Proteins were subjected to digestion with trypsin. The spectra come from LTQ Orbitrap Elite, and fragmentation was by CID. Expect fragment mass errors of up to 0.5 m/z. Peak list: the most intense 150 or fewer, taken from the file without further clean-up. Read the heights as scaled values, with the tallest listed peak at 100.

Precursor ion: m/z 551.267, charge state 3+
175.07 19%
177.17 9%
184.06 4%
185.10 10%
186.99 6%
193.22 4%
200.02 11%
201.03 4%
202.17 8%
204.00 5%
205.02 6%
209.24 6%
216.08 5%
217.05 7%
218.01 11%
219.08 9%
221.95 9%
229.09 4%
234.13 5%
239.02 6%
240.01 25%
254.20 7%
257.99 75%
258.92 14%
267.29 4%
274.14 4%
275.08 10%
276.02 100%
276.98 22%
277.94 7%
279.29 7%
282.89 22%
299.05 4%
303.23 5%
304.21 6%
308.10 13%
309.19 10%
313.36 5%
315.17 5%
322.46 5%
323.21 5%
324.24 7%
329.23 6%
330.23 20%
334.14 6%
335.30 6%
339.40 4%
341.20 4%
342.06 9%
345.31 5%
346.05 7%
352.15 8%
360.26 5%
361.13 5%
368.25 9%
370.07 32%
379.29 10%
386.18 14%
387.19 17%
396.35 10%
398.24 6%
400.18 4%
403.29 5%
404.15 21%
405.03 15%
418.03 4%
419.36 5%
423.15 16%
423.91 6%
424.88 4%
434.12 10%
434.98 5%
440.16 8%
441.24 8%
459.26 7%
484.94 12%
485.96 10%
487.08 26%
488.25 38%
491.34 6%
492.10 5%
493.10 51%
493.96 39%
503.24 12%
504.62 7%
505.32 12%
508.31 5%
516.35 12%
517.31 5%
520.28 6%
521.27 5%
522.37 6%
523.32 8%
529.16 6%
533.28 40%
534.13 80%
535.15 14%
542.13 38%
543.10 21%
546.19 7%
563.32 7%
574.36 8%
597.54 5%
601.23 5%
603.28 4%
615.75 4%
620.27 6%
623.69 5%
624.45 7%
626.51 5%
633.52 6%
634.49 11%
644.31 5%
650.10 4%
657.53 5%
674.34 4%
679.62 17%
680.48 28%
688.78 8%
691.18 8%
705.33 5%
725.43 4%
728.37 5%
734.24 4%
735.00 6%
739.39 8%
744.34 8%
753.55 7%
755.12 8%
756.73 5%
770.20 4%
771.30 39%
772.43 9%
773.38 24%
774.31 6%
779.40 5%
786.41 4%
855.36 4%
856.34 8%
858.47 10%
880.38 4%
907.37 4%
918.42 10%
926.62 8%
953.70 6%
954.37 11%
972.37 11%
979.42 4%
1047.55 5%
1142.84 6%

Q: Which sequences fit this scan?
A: EGNSAGKETSAKSEEK
Probability correct: 99%
Alternative assignments: nothing close

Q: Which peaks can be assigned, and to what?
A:
| m/z | ion |
|---|---|
| 186.99 | b2 |
| 276.02 | y2 |
| 370.07 | b4-H2O |
| 620.27 | y5 |
| 644.31 | b7 |
| 691.18 | y6 |
| 744.34 | b15-H2O++ |
| 773.38 | b8 |
| 774.31 | b8 iso1 |